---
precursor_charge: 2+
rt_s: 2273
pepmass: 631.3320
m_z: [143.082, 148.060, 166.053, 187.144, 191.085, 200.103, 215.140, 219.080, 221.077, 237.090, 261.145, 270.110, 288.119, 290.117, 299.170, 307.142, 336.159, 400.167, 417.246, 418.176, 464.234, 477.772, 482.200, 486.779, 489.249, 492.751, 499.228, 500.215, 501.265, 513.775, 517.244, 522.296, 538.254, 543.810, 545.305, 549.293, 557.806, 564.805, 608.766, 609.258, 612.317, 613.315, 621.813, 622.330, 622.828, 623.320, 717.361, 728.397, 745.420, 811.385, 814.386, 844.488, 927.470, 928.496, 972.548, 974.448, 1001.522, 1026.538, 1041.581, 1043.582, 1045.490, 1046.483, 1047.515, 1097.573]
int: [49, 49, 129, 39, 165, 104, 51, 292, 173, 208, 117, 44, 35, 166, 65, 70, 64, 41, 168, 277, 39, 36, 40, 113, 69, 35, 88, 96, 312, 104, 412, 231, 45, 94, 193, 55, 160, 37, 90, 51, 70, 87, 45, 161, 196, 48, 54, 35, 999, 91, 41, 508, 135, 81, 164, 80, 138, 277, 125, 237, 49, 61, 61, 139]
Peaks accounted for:
ion	m/z
y(1) +E	148.060
y(2) +L	261.145
y(3) +R	417.246
y(4) +Q	545.305
y(6) +LS	745.420
y(7) +V	844.488
y(8) +Q	972.548
y(8)^2+	486.779
y(9) +A	1043.582
y(9)^2+	522.296
b(2) +SM	219.080
b(3) +A	290.117
b(4) +Q	418.176
b(5) +V	517.244
b(7) +LS	717.361
b(9) +QR	1001.522
b(9)^2+	501.265
b(10)^2+ +L	557.806
y(6)-NH3	728.397
y(8)-H2O^2+	477.772
b(4)-H2O	400.167
b(5)-NH3	500.215
b(6)-H2O	612.317
b(9)-NH3^2+	492.751
b(10)-NH3	1097.573
b(10)-NH3^2+	549.293
a(2)	191.085
a(5)	489.249
parent-H2O^2+	622.330
int(AQ)	200.103
int(AQV)	299.170
parent-H2O^2+ isotope	622.828
Assignment: SMAQVLSQRLE
Chance of being right: 0.99
Mods: none | Chemical formula: C52H92N16O18S | Calculated mass: 1260.6496 Da | Share of listed intensity explained: 69% | Backbone bonds with an ion: 8 of 10

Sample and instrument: Which fragmentation method? HCD. The sample consists of synthetic peptides.